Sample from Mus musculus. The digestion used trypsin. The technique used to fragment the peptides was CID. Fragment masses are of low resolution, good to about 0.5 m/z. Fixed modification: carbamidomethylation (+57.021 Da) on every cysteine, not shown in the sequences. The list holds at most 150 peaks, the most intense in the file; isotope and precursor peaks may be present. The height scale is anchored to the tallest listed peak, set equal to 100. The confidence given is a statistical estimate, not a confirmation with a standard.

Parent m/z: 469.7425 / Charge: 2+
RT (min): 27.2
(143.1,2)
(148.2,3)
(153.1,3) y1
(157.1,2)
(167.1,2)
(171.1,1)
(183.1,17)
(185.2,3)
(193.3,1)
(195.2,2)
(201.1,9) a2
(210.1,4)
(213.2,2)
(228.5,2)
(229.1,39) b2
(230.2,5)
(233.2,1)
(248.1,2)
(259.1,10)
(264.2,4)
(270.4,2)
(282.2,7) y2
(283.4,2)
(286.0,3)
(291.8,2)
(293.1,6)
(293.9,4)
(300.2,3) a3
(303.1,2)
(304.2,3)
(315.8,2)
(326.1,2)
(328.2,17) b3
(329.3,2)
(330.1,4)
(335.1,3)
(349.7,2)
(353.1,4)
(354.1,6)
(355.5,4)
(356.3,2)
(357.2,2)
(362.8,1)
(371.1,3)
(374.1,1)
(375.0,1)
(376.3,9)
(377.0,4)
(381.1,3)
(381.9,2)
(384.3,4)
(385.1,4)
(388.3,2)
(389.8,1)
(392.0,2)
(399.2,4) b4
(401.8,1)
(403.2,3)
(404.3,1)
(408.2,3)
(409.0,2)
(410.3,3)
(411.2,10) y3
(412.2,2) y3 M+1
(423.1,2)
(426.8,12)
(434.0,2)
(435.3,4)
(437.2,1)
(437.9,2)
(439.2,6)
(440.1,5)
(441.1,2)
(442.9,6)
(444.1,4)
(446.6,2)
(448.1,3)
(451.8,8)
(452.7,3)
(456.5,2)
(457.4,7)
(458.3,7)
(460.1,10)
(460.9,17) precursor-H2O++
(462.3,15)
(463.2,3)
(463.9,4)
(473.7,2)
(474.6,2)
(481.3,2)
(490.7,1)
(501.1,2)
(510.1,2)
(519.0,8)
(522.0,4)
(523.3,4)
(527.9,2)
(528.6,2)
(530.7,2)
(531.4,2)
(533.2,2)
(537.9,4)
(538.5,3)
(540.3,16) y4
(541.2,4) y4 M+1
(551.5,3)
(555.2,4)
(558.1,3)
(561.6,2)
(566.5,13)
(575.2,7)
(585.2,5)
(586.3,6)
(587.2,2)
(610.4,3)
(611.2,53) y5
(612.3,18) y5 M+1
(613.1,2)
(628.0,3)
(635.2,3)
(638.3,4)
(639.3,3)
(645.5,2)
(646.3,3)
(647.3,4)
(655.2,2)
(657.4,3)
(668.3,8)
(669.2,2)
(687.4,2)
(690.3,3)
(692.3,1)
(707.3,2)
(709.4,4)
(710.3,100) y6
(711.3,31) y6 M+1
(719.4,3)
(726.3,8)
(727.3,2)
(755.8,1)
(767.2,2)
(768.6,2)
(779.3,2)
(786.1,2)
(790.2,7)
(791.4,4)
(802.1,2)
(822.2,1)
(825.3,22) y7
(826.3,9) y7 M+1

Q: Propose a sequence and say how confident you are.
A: IDVAEEEK[Label:13C(6)]
Confidence: 99%
Other contenders: none

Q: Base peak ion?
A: The peak at m/z 710.3 comes from y6, that is, the last 6 residues (VAEEEK), charge 1+.